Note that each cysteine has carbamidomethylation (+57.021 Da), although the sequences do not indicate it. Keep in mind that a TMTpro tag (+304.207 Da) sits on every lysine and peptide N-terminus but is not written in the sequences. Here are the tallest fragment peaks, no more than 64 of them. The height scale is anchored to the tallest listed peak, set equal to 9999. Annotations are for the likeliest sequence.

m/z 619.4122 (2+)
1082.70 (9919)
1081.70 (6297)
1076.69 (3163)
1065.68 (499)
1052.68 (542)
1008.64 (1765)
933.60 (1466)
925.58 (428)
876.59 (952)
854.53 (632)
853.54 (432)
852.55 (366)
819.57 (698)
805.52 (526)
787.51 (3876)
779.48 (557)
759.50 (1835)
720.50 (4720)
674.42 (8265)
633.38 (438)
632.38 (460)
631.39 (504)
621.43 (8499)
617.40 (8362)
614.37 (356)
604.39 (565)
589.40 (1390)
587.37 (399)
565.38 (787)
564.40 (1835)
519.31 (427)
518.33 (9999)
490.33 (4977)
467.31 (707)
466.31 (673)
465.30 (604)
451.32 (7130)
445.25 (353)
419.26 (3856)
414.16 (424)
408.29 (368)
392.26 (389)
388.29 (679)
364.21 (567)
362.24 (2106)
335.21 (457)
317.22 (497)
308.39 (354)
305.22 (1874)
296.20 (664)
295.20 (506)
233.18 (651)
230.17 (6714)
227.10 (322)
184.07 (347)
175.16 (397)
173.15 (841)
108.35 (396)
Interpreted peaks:
  451.32 y1
  564.40 y2
  621.43 y3
  720.50 y4
  819.57 y5
  876.59 y6
  362.24 b1
  419.26 b2
  518.33 b3
  617.40 b4
  674.42 b5
  787.51 b6
  490.33 a3
  589.40 a4
  759.50 a6
  305.22 cleaved tag
Interpretation: GGVVGIK (99%)
PTMs: only the fixed ones; Formula: C44[13C]14H102N10[15N]4O14; Monoisotopic mass: 1236.8051 Da; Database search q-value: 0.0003; Neutral mass: 1236.810 Da

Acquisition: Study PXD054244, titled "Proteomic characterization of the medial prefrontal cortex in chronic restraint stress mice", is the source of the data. Material from Mus musculus was analysed. Conditions of this sample: material: medial prefrontal cortex. Proteins were subjected to digestion with trypsin. The instrument was Orbitrap Fusion Lumos.